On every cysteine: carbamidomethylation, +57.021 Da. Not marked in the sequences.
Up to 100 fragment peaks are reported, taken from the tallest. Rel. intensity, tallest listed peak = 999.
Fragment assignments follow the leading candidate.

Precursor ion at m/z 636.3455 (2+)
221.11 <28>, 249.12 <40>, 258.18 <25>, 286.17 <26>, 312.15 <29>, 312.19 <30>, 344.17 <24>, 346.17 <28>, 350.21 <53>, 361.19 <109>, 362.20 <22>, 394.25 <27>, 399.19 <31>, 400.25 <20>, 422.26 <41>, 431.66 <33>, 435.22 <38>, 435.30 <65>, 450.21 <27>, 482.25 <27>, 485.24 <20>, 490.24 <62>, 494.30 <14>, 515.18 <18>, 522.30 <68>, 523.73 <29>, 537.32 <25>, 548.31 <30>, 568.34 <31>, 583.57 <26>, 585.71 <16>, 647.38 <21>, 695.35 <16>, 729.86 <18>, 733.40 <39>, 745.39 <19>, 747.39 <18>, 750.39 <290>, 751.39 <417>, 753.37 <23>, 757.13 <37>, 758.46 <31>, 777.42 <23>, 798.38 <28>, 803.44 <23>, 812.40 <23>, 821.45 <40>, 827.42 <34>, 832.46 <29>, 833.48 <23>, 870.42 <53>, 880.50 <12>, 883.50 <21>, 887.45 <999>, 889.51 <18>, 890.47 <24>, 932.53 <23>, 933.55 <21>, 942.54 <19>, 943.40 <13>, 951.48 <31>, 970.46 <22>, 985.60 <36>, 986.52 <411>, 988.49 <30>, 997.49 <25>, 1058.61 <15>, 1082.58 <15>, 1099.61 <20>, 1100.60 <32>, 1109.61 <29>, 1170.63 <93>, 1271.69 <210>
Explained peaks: a3 = 258.18 | b3 = 286.17 | y2-NH3 = 344.17 | y2 = 361.19 | y6-H2O++ = 435.22 | y3 = 490.24 | a5 = 494.30 | b5 = 522.30 | y5 = 750.39 | y6-NH3 = 870.42 | y6 = 887.45 | y7 = 986.52 | y8-NH3 = 1082.58 | y8 = 1099.61 | y9 = 1170.63 | prec = 1271.69
Top hit: TAIVHLFEWR
Est. probability: 0.99
Mods: none
Molecular formula: C61H90N16O14
Observed mass: 1270.676 Da
Stretches of unproven order: L6-F7, W9-R10

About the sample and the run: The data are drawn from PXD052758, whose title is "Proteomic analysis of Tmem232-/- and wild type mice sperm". This one is from Mus musculus. The sample: material: sperm from caudal epididymis; time: 8 weeks old; multiplexed genotypes: Tmem232 knockout and wild type. Digestion enzyme: trypsin. What were the spectra measured on? timsTOF Pro. Fragment peaks have been charge-reduced to 1+ wherever their charge could be determined.